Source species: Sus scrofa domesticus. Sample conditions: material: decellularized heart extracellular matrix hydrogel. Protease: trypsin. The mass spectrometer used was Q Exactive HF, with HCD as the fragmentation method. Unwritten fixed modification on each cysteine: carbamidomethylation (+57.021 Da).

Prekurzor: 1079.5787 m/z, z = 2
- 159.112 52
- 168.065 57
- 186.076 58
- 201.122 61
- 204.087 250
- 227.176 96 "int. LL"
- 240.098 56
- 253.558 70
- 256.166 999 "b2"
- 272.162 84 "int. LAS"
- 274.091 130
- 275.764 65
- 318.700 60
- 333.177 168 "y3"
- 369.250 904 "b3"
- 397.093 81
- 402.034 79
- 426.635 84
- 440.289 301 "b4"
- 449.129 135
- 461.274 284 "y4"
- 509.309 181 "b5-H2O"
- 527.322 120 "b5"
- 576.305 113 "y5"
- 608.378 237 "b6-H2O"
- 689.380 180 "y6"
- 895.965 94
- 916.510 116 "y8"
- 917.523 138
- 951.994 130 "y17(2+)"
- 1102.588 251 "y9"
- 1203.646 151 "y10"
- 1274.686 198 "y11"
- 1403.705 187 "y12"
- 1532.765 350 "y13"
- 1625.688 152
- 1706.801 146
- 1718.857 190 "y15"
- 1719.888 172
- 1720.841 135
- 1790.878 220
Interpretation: [+43.0058]-VLLASVEEATWNLLDKGEK
P(correct): 85%
Other possibilities: none in contention
Mods: carbamylation on the N-terminus
Precursor mass error: +5.1 ppm
Neutral mass: 2157.143 Da